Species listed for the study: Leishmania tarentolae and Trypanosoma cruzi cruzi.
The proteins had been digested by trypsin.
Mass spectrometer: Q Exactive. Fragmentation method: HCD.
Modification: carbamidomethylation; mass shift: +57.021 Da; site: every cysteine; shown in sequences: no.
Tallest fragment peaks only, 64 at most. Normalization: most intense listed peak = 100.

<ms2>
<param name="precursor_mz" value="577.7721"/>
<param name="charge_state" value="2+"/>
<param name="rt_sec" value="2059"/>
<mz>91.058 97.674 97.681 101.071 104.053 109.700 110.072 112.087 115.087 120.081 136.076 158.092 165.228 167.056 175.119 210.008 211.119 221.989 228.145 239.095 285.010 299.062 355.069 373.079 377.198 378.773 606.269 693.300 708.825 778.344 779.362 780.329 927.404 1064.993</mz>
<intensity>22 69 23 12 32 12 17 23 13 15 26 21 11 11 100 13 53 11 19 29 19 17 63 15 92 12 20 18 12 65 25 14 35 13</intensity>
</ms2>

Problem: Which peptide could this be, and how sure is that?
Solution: ARFSSGGDAMR
Probability correct: 99%
Lower-ranked matches: none

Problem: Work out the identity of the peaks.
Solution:
175.119 → y1
377.198 → y3
778.344 → b8
211.119 → b2-NH3
927.404 → y9
104.053 → immonium M
112.087 → immonium R-NH3
158.092 → y1-NH3
606.269 → y6
228.145 → b2
693.300 → y7
120.081 → immonium F
780.329 → y8

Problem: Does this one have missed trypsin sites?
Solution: Number missed: 1, directly after R2.

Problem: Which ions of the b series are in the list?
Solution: b2 and b8.